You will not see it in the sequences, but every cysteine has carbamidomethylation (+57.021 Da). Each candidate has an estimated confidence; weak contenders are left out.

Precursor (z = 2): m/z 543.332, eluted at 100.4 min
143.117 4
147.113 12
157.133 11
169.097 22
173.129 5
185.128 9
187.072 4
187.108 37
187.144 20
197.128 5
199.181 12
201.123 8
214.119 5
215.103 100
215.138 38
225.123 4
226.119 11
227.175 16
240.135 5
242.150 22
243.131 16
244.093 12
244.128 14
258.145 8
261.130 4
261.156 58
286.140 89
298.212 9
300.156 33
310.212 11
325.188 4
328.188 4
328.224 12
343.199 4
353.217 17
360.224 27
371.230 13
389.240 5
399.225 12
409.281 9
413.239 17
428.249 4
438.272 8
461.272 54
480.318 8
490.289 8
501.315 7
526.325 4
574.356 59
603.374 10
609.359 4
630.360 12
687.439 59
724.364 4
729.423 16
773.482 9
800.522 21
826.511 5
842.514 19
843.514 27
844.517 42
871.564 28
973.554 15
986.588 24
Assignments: 147.113 [y1 +K]; 261.156 [y2 +N]; 360.224 [y3 +V]; 461.272 [y4 +T]; 574.356 [y5 +L]; 687.439 [y6 +L]; 800.522 [y7 +L]; 871.564 [y8 +A]; 986.588 [y9 +D]; 215.103 [b2 +VD]; 286.140 [b3 +A]; 399.225 [b4 +L]; 244.128 [y2-NH3]; 343.199 [y3-NH3]; 187.108 [a2]; 258.145 [a3]; 371.230 [a4]; 157.133 [int. AL-CO]; 173.129 [int. TV-CO]; 185.128 [int. AL]; 187.072 [int. DA]; 187.144 [int. LT-CO]; 197.128 [int. LT-H2O]; 199.181 [int. LL-CO]; 201.123 [int. TV]; 214.119 [int. VN]; 215.138 [int. LT]; 227.175 [int. LL]; 298.212 [int. ALL]; 300.156 [int. DAL]; 310.212 [int. LLT-H2O]; 328.224 [int. LLT]; 413.239 [int. DALL]; 428.249 [int. LTVN]
Assignment: VDALLLTVNK
How sure: confident, 99%
Not ruled out: none
PTMs: none | Cleavages seen: 9 of 9 | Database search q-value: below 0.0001 | Taxon: Bdellovibrio bacteriovorus

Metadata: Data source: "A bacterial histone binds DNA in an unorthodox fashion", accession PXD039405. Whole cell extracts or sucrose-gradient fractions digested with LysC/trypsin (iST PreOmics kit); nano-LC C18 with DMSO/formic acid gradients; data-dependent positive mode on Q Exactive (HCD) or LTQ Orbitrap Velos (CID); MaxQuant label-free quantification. Experimental condition: organism: Bdellovibrio bacteriovorus; material: cells; extract: whole cell extract; method: Q Exactive, HCD, 120 min gradient. Protease for the digest: trypsin. Fragmentation used: HCD.